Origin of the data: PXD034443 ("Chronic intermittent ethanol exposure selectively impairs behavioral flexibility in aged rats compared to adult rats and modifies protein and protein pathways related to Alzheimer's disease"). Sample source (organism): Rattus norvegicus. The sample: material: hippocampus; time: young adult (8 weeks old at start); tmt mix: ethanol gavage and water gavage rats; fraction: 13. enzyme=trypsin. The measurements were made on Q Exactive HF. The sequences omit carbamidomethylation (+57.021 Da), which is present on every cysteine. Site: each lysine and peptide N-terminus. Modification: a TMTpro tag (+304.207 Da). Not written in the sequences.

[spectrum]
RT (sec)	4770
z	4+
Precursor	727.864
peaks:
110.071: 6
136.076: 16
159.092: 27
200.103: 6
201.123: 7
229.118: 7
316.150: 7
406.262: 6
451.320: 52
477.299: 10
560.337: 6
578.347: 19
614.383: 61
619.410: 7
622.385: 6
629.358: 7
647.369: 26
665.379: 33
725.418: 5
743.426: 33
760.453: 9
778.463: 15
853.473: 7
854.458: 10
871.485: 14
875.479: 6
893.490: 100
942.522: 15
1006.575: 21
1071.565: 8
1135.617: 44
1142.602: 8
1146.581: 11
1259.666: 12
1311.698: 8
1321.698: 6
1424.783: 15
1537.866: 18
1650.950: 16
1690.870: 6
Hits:
- TATSLDLEWDNSEAEAQEYK: confident
Molecular formula: C114[13C]14H196N26[15N]4O46
Calculated monoisotopic mass: 2907.4271 Da
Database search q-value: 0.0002
Source protein: Tenascin-R (Tnr, Q05546)
Residues: 605-624
Organism: Rattus norvegicus
Identified fragments:
  893.490 b6
  614.383 y2
  451.320 y1
  1135.617 b8
  665.379 b4
  743.426 y3
  159.092 W immonium
  647.369 b4-H2O
  1006.575 b7
  578.347 b3
  136.076 Y immonium
  942.522 y5
  778.463 b5
  871.485 y4
  477.299 b2
  854.458 y4-NH3
  760.453 b5-H2O
  1142.602 y7
  1071.565 y6
  201.123 int SL
  229.118 int LD
  853.473 y4-H2O
  316.150 int SLD
  1321.698 b9
  560.337 b3-H2O
  406.262 b1
  200.103 int AQ
  875.479 b6-H2O
  725.418 y3-H2O